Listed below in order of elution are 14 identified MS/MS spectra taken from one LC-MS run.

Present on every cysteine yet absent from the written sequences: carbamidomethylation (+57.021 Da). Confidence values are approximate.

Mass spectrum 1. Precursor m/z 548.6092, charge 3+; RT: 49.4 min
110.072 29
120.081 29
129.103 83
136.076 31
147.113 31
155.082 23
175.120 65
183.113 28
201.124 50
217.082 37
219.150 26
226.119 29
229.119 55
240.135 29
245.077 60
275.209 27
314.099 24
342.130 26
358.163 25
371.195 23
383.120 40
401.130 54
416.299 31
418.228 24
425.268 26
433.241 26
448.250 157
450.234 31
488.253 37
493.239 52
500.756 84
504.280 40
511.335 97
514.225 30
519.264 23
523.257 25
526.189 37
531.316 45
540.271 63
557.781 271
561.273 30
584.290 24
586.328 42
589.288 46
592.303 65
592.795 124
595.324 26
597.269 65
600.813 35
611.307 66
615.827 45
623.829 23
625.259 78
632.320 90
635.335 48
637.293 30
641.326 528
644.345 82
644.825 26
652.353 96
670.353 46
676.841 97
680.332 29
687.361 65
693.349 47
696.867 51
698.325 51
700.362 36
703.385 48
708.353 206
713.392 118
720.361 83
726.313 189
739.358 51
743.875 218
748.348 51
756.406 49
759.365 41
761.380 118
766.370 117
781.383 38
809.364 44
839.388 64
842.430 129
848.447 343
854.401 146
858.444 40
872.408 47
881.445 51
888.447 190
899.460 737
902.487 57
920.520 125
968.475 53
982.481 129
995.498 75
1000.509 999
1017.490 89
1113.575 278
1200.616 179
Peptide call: FSQPVDAGEASPVSPR
Assignment confidence: 85%
Chemical formula: C71H110N20O25
Precursor mass error: +6.5 ppm
Marked peaks:
m/z 175.120: y1
m/z 713.392: y7
m/z 842.430: y8
m/z 899.460: y9
m/z 450.234: y9++
m/z 592.795: y12++
m/z 641.326: y13++
m/z 881.445: y9-H2O
m/z 584.290: y12-NH3++
m/z 632.320: y13-H2O++
m/z 371.195: SPVS internal
m/z 120.081: immonium F

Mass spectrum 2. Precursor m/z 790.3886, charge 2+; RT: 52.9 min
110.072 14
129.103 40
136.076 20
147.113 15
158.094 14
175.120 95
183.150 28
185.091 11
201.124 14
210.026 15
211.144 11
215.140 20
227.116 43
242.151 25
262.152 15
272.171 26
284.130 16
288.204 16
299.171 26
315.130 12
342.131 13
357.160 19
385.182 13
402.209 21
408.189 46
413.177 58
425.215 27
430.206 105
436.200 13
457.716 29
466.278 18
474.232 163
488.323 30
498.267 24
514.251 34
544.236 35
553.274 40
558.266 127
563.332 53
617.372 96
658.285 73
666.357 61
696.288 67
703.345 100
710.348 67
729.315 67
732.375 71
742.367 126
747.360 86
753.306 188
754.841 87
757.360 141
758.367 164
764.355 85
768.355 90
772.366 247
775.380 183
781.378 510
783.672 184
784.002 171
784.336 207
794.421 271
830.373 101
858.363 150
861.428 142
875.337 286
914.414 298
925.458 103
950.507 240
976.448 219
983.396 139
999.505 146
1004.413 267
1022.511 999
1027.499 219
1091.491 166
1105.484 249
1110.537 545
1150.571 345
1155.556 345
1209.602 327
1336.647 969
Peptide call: SRGEQPMQLQYSR
Assignment confidence: 99%
Chemical formula: C65H106N22O22S
Precursor mass error: +3.4 ppm
Marked peaks:
m/z 175.120: y1
m/z 262.152: y2
m/z 425.215: y3
m/z 553.274: y4
m/z 666.357: y5
m/z 794.421: y6
m/z 925.458: y7
m/z 1022.511: y8
m/z 1150.571: y9
m/z 1336.647: y11
m/z 430.206: b4
m/z 558.266: b5
m/z 914.414: b8
m/z 457.716: b8++
m/z 1027.499: b9
m/z 514.251: b9++
m/z 1155.556: b10
m/z 158.094: y1-NH3
m/z 408.189: y3-NH3
m/z 227.116: b2-NH3
m/z 413.177: b4-NH3
m/z 768.355: b7-H2O
m/z 402.209: a4
m/z 999.505: a9
m/z 781.378: parent-H2O++
m/z 315.130: GEQ internal
m/z 357.160: QPM internal
m/z 136.076: immonium Y
Apparently also in the isolation window: LQGAVCGVSSGPPPPR, charge 2, m/z 789.91; its peaks: b2 242.151, y2 272.171, b3 299.171, y4 466.278, y5 563.332, y10 950.507, y11 1110.537, y12 1209.602

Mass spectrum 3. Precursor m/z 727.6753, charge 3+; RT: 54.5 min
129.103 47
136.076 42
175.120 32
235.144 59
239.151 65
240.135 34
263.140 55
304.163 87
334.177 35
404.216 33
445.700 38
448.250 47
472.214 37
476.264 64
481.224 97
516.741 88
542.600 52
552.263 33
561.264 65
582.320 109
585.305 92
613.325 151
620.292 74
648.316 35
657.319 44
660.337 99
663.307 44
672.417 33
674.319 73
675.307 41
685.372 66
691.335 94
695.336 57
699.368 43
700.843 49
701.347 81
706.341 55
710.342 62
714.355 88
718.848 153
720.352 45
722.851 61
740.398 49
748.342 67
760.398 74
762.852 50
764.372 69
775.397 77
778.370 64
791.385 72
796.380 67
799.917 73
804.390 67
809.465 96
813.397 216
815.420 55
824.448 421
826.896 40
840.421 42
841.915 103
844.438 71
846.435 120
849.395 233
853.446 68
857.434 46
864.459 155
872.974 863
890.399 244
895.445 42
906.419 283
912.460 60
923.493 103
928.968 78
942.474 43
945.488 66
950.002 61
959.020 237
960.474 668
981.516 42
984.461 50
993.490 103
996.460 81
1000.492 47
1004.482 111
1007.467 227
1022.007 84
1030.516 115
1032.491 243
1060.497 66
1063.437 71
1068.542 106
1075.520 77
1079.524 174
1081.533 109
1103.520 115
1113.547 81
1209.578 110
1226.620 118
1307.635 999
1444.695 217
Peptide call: DRFPSATDAAAATGGTASEAGEK
Assignment confidence: 99%
Chemical formula: C89H141N27O37
Precursor mass error: +2.7 ppm
Marked peaks:
m/z 404.216: y4
m/z 620.292: y6
m/z 691.335: y7
m/z 849.395: y9
m/z 906.419: y10
m/z 1007.467: y11
m/z 674.319: b6
m/z 890.399: b8
m/z 445.700: b8++
m/z 481.224: b9++
m/z 1032.491: b10
m/z 516.741: b10++
m/z 1103.520: b11
m/z 552.263: b11++
m/z 695.336: b15++
m/z 129.103: y1-H2O
m/z 1060.497: y12-H2O
m/z 472.214: b9-H2O++
m/z 1004.482: a10
m/z 1075.520: a11

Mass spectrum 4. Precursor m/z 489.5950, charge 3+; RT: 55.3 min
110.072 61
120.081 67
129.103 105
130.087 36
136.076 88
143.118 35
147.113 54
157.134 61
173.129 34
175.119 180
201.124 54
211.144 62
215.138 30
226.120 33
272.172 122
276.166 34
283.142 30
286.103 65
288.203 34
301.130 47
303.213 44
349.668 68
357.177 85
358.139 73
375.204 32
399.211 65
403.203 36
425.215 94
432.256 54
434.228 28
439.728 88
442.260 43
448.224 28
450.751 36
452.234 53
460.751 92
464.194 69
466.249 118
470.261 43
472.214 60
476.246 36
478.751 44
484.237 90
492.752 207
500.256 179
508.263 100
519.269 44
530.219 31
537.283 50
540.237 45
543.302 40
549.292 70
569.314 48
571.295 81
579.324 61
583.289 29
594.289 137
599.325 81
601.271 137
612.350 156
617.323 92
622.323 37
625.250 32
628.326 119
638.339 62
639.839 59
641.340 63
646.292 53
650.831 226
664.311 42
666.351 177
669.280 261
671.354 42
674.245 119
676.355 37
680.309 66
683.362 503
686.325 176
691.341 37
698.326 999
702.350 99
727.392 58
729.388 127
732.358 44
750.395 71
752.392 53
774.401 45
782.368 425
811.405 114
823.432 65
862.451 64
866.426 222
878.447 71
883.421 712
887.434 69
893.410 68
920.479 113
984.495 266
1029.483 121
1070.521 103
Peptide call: VTVPSTALPSDSHR
Assignment confidence: 99%
Chemical formula: C62H103N19O22
Precursor mass error: +7.3 ppm
Marked peaks:
m/z 175.119: y1
m/z 399.211: y3
m/z 601.271: y5
m/z 698.326: y6
m/z 349.668: y6++
m/z 811.405: y7
m/z 1070.521: y10
m/z 201.124: b2
m/z 680.309: y6-H2O
m/z 173.129: a2
m/z 110.072: immonium H

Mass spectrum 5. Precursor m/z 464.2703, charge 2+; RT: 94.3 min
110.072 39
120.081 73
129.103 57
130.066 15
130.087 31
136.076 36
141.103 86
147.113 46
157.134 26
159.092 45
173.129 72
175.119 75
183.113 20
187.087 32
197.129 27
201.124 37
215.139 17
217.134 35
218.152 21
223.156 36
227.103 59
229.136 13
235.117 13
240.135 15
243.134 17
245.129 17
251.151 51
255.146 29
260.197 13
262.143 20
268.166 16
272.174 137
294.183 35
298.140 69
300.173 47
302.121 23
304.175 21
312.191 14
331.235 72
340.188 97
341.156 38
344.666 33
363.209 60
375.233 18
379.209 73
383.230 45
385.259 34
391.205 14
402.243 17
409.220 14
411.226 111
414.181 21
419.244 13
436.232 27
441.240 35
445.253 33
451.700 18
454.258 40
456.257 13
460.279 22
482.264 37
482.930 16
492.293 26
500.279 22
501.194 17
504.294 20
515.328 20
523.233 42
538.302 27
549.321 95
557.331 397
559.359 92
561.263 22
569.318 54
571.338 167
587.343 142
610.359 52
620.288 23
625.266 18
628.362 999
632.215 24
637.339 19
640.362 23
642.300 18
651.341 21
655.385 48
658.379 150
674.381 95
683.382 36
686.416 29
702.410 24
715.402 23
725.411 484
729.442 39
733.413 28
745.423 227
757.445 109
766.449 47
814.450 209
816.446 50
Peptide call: LWAPELAK
Assignment confidence: 99%
Chemical formula: C45H70N10O11
Precursor mass error: +3.8 ppm
Marked peaks:
m/z 147.113: y1
m/z 218.152: y2
m/z 331.235: y3
m/z 460.279: y4
m/z 557.331: y5
m/z 628.362: y6
m/z 814.450: y7
m/z 300.173: b2
m/z 129.103: y1-H2O
m/z 130.087: y1-NH3
m/z 201.124: y2-NH3
m/z 610.359: y6-H2O
m/z 272.174: a2
m/z 298.140: APE internal
m/z 340.188: PEL internal
m/z 411.226: APEL internal
m/z 159.092: immonium W

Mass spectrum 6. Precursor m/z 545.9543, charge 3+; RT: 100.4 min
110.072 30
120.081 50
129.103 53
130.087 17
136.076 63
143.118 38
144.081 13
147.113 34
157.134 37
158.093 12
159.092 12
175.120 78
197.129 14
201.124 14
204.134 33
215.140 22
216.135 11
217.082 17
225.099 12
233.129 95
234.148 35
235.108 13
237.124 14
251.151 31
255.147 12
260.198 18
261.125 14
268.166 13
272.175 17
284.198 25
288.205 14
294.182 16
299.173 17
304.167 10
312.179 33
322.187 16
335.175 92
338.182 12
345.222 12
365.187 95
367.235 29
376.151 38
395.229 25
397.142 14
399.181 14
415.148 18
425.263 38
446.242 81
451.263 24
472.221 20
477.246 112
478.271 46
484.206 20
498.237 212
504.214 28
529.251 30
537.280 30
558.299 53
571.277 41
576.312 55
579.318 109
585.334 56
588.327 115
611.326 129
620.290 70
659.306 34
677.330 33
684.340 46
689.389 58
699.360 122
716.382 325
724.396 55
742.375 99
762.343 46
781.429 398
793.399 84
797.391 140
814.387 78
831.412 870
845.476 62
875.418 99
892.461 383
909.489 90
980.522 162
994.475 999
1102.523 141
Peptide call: GLILHSDGTYTIMSK
Assignment confidence: 90%
Chemical formula: C72H118N18O23S
Precursor mass error: +4.4 ppm
Marked peaks:
m/z 147.113: y1
m/z 234.148: y2
m/z 365.187: y3
m/z 478.271: y4
m/z 579.318: y5
m/z 620.290: y11++
m/z 284.198: b3
m/z 129.103: y1-H2O
m/z 130.087: y1-NH3
m/z 216.135: y2-H2O
m/z 143.118: a2
m/z 110.072: immonium H
m/z 136.076: immonium Y

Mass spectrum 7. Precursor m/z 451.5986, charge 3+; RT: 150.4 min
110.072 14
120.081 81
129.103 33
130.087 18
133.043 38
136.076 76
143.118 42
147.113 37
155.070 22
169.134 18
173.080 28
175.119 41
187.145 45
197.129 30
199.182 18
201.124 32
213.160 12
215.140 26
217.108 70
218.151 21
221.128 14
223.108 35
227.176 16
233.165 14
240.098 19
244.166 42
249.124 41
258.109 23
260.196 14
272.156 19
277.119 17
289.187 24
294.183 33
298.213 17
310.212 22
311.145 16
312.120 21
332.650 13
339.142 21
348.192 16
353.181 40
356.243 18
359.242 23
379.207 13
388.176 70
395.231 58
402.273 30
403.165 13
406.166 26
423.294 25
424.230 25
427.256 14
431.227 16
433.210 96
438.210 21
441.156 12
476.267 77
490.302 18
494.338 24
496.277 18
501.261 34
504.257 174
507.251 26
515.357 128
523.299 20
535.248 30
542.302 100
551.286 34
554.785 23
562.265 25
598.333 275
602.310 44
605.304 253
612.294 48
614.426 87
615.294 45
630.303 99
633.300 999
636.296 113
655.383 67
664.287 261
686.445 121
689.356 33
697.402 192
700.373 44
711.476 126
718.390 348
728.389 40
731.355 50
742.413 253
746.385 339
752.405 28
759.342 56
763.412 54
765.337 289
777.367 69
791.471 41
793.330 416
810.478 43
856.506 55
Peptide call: AQEAELPVLLAAK
Assignment confidence: 90%
Chemical formula: C61H105N15O19
Precursor mass error: +2.1 ppm
Marked peaks:
m/z 147.113: y1
m/z 218.151: y2
m/z 289.187: y3
m/z 402.273: y4
m/z 515.357: y5
m/z 614.426: y6
m/z 711.476: y7
m/z 356.243: y7++
m/z 129.103: y1-H2O
m/z 130.087: y1-NH3
m/z 201.124: y2-NH3
m/z 312.120: b3-NH3

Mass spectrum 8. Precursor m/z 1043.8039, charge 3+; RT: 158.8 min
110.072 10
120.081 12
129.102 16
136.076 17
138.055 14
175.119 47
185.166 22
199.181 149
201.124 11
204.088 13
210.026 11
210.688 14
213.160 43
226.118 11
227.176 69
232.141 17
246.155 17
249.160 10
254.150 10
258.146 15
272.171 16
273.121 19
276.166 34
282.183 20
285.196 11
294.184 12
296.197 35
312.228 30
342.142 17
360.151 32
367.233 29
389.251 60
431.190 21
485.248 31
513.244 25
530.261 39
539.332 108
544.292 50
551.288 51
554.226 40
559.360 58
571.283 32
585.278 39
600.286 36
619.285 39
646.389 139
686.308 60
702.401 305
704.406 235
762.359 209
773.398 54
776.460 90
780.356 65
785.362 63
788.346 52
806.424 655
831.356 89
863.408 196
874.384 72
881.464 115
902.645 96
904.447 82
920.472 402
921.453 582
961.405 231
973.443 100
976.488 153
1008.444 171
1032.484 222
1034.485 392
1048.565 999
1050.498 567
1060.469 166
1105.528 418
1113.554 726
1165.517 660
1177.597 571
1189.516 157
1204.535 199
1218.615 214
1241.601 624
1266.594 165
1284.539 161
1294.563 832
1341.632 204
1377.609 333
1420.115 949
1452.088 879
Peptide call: ILSANSETSFHVECLM[+15.9949]EDEDCSGLLTR
Assignment confidence: 90%
Chemical formula: C128H205N35O50S3
Precursor mass error: +5.2 ppm
Marked peaks:
m/z 175.119: y1
m/z 276.166: y2
m/z 389.251: y3
m/z 559.360: y5
m/z 646.389: y6
m/z 806.424: y7
m/z 921.453: y8
m/z 1165.517: y10
m/z 1294.563: y11
m/z 227.176: b2
m/z 1050.498: b10
m/z 296.197: b3-H2O
m/z 367.233: b4-H2O
m/z 1032.484: b10-H2O
m/z 585.278: b11-H2O++
m/z 199.181: a2
m/z 258.146: SGL internal
m/z 273.121: SAN internal
m/z 360.151: SANS internal
m/z 513.244: FHVE internal
m/z 110.072: immonium H
m/z 120.081: immonium F

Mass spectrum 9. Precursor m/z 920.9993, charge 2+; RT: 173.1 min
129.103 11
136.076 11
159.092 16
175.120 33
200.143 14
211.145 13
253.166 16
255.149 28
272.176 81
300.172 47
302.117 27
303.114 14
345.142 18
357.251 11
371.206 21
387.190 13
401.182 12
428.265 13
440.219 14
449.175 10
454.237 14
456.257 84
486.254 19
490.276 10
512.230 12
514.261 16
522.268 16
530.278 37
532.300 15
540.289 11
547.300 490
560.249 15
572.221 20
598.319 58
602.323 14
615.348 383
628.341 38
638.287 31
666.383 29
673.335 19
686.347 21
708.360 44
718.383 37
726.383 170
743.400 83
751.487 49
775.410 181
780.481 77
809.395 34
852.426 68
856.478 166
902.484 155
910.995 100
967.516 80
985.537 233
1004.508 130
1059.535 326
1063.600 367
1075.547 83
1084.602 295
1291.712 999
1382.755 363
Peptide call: WLATGDIVEIQPNGSIK
Assignment confidence: 90%
Chemical formula: C83H133N21O26
Precursor mass error: +6.0 ppm
Marked peaks:
m/z 615.348: y6
m/z 743.400: y7
m/z 856.478: y8
m/z 985.537: y9
m/z 1084.602: y10
m/z 300.172: b2
m/z 371.206: b3
m/z 129.103: y1-H2O
m/z 598.319: y6-NH3
m/z 726.383: y7-NH3
m/z 967.516: y9-H2O
m/z 454.237: b4-H2O
m/z 272.176: a2
m/z 345.142: ATGD internal
m/z 387.190: TGDI internal
m/z 159.092: immonium W

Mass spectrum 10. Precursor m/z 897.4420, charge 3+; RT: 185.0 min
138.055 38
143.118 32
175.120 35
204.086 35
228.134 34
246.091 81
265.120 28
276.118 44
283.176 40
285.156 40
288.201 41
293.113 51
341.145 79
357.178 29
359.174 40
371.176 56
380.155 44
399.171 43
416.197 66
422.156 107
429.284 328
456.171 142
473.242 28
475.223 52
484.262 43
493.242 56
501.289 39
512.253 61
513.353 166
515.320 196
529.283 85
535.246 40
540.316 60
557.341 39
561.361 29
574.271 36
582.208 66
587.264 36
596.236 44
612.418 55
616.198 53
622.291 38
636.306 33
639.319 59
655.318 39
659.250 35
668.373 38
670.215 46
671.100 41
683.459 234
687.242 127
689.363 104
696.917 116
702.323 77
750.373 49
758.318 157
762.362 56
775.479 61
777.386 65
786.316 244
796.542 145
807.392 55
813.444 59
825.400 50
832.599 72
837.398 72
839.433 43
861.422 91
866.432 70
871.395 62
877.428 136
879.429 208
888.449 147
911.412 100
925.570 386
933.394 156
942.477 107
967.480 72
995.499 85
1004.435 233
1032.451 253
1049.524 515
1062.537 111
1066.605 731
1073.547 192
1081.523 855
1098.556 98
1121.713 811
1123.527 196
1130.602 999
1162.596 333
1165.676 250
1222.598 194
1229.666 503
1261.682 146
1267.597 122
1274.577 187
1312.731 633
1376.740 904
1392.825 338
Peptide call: GIMNLPNEDCAVFVGM[+15.9949]LQQQPGKK
Assignment confidence: 90%
Chemical formula: C115H188N32O36S3
Precursor mass error: +0.6 ppm
Marked peaks:
m/z 429.284: y4
m/z 557.341: y5
m/z 1130.602: y10
m/z 1229.666: y11
m/z 1376.740: y12
m/z 1081.523: y19++
m/z 416.197: b4
m/z 529.283: b5
m/z 540.316: y5-NH3
m/z 668.373: y6-NH3
m/z 1066.605: y10-CH4SO
m/z 1165.676: y11-CH4SO
m/z 1312.731: y12-CH4SO
m/z 1049.524: y19-CH4SO++
m/z 399.171: b4-NH3
m/z 512.253: b5-NH3
m/z 143.118: a2
m/z 501.289: a5
m/z 283.176: PGK internal
m/z 341.145: PNE internal
m/z 359.174: IMN internal
m/z 456.171: PNED internal
m/z 687.242: PNEDCA internal

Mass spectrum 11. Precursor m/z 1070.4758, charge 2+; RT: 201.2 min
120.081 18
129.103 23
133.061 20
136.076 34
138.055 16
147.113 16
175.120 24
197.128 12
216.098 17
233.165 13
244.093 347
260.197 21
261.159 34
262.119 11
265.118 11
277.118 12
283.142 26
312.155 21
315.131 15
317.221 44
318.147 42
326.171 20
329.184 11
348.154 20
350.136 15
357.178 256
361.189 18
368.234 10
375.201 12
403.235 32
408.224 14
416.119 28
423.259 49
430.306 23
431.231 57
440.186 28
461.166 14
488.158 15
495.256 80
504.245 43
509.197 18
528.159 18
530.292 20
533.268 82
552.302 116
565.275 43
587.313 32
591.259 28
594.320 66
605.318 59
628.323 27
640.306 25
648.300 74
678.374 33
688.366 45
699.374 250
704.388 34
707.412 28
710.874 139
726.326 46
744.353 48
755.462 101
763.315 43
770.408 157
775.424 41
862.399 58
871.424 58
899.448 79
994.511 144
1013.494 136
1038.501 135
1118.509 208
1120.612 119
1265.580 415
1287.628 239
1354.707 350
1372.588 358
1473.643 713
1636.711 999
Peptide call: DQLFYTDDENEAFEYLK
Assignment confidence: 99%
Chemical formula: C97H134N20O35
Precursor mass error: +2.3 ppm
Marked peaks:
m/z 147.113: y1
m/z 260.197: y2
m/z 423.259: y3
m/z 552.302: y4
m/z 699.374: y5
m/z 770.408: y6
m/z 899.448: y7
m/z 1013.494: y8
m/z 1372.588: y11
m/z 1473.643: y12
m/z 1636.711: y13
m/z 244.093: b2
m/z 357.178: b3
m/z 504.245: b4
m/z 129.103: y1-H2O
m/z 216.098: a2
m/z 329.184: a3
m/z 233.165: LF-CO internal
m/z 261.159: LF internal
m/z 265.118: YT internal
m/z 277.118: FE internal
m/z 315.131: NEA internal
m/z 348.154: EAF internal
m/z 120.081: immonium F
m/z 136.076: immonium Y

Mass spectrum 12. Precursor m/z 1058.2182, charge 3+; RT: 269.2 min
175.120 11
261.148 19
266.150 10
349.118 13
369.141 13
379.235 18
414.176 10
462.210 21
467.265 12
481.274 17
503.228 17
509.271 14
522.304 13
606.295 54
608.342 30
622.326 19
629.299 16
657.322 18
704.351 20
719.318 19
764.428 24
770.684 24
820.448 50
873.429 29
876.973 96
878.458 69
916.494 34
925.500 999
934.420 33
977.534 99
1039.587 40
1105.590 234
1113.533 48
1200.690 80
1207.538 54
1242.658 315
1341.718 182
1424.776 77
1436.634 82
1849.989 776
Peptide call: WGSTAFSNM[+15.9949]LIVPPGSGIVHQVNLEYLAR
Assignment confidence: 90%
Chemical formula: C144H222N38O41S
Precursor mass error: +4.8 ppm
Marked peaks:
m/z 175.120: y1
m/z 522.304: y4
m/z 764.428: y6
m/z 878.458: y7
m/z 977.534: y8
m/z 1105.590: y9
m/z 1242.658: y10
m/z 1341.718: y11
m/z 876.973: y16++
m/z 1849.989: y17
m/z 925.500: y17++
m/z 503.228: b5
m/z 916.494: y17-H2O++
m/z 414.176: b4-H2O
m/z 719.318: b7-H2O
m/z 1207.538: b11-NH3
m/z 349.118: SNM[+15.9949] internal
m/z 509.271: PPGSGI internal

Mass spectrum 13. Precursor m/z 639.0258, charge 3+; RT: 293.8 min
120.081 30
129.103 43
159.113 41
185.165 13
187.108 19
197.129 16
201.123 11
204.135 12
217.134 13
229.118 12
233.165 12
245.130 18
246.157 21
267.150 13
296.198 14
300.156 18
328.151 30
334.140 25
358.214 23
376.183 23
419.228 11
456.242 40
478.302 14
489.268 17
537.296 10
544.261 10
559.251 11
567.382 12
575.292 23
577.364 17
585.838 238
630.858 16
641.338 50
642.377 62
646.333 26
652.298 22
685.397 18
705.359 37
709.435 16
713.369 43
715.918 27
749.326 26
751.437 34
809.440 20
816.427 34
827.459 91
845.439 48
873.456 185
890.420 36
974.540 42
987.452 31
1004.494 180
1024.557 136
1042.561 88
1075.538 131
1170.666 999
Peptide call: IGATIASLLAMGGLAYAGHK
Assignment confidence: 90%
Chemical formula: C86H143N23O24S
Precursor mass error: +8.3 ppm
Marked peaks:
m/z 575.292: y5
m/z 646.333: y6
m/z 816.427: y8
m/z 873.456: y9
m/z 1004.494: y10
m/z 1075.538: y11
m/z 129.103: y1-H2O
m/z 267.150: y2-NH3
m/z 987.452: y10-NH3
m/z 709.435: b8-H2O

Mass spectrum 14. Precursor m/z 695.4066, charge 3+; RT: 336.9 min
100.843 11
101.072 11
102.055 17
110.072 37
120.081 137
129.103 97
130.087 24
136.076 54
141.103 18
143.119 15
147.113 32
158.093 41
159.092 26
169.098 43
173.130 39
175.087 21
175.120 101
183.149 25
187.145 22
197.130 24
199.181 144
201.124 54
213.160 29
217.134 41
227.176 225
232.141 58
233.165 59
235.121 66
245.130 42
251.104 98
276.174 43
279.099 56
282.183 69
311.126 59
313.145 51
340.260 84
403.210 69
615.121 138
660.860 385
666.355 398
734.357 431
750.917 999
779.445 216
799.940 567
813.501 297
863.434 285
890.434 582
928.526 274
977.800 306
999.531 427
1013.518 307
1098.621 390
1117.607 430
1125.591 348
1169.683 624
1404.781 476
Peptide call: LLLFPPPHAVADAVQNILR
Assignment confidence: 90%
Chemical formula: C98H158N26O24
Precursor mass error: +1.8 ppm
Marked peaks:
m/z 175.120: y1
m/z 813.501: y7
m/z 928.526: y8
m/z 1098.621: y10
m/z 1169.683: y11
m/z 750.917: y14++
m/z 227.176: b2
m/z 340.260: b3
m/z 158.093: y1-NH3
m/z 199.181: a2
m/z 403.210: PPHA internal
m/z 101.072: immonium Q
m/z 110.072: immonium H
m/z 120.081: immonium F

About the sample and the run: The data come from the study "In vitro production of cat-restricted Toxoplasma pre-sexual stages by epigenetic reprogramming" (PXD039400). The study covers Homo sapiens and Toxoplasma gondii RH. The study tests whether the transcription factors AP2XII-1 and AP2XI-2 repress merozoite genes in Toxoplasma tachyzoites. Human fibroblasts were infected with an RH strain in which both factors carry auxin-inducible degrons. The cells were treated with indole-3-acetic acid for 24, 32 or 48 h or mock-treated, and whole-proteome changes were measured in three biological replicates per condition. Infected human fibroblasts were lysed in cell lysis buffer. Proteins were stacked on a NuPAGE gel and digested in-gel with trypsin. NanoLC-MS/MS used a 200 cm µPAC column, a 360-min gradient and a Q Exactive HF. Sample details: strain: RH AP2XII-1 mAID / AP2XI-2 mAID; material: infected human foreskin fibroblast cells; genotype: AP2XII-1 and AP2XI-2 conditional double knockdown (auxin-inducible degron); treatment: indole-3-acetic acid (AP2 depletion); time: 48 h; medium: DMEM with 10% fetal bovine serum. enzyme=trypsin. Instrument: Q Exactive HF.